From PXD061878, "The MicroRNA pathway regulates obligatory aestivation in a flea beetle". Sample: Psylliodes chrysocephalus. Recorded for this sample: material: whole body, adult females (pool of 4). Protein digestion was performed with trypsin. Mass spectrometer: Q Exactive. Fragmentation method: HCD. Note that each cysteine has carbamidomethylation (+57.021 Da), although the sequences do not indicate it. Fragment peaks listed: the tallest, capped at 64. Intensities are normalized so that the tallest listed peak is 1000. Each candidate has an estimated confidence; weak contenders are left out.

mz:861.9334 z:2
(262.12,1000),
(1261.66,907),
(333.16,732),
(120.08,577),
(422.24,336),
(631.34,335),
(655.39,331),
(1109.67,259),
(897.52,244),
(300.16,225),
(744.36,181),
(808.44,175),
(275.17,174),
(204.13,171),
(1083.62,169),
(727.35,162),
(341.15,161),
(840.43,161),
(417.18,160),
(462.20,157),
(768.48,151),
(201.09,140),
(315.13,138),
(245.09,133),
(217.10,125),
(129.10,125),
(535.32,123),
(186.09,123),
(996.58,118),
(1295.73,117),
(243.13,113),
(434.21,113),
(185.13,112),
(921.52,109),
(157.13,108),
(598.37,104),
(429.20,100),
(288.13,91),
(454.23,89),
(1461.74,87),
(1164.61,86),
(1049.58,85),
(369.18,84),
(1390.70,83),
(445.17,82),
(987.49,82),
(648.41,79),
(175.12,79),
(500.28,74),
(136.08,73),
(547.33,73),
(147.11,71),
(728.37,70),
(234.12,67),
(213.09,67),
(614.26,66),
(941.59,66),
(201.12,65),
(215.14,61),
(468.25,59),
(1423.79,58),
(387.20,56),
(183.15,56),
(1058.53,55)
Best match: FNAEPDQLCLIFAGK 99%
PTMs: only the fixed ones
Formula: C78H119N19O23S
Bonds covered: 13 of 14
Protein: Ubiquilin-like protein (PSYICH_LOCUS10759, A0A9P0GEU7)
Species: Psylliodes chrysocephalus
Observed mass: 1721.852 Da
Residues whose order the peaks leave open: F1-N2
Explained peaks:
- immonium F, 120.08
- y1-H2O, 129.10
- y1, 147.11
- internal NA, 186.09
- internal AE, 201.09
- y2, 204.13
- internal PD, 213.09
- a2, 234.12
- b2-NH3, 245.09
- b2, 262.12
- y3, 275.17
- internal NAE, 315.13
- b3, 333.16
- internal PDQ, 341.15
- y4, 422.24
- a4, 434.21
- b4-NH3, 445.17
- internal PDQL, 454.23
- b4, 462.20
- y5, 535.32
- internal PDQLC, 614.26
- y11^2, 631.34
- y6, 648.41
- internal PDQLCL, 727.35
- y7, 808.44
- y8, 921.52
- y9, 1049.58
- y10, 1164.61
- y11, 1261.66
- y12, 1390.70
- y13, 1461.74